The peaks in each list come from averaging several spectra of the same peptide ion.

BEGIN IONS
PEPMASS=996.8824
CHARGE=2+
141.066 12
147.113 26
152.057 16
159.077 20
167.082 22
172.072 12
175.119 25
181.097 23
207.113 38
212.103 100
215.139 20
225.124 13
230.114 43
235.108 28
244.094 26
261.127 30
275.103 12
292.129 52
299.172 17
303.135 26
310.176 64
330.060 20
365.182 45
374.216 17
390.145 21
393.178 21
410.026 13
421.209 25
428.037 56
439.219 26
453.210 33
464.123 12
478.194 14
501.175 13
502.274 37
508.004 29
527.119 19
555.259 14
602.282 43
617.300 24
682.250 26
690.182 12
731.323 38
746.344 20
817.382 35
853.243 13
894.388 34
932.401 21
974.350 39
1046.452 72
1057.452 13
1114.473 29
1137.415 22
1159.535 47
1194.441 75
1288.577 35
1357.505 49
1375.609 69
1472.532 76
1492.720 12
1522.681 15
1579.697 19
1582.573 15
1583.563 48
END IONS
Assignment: ASAYQDYGYY[Phospho]EYEYK (50%); else ASAYQDYGY[Phospho]YEYEYK (30%); else ASAYQDY[Phospho]GYYEYEYK (15%)
From protein: Tyrosine-protein kinase wzc (wzc, P76387)
Protein's organism: Escherichia coli
Peaks accounted for for the leading candidate: 141.066 b2-H2O; 147.113 y1; 159.077 b2; 212.103 b3-H2O; 230.114 b3; 310.176 y2; 365.182 a4; 393.178 b4; 421.209 y3-H2O; 439.219 y3; 464.123 int. GYY[Phospho]; 478.194 int. AYQD; 602.282 y4; 731.323 y5; 974.350 y6; 1137.415 y7; 1194.441 y8; 1357.505 y9; 1472.532 y10; 1582.573 y11-H2O; 1583.563 y11-NH3

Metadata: The specimen is from Escherichia coli. Precursors were fragmented using HCD.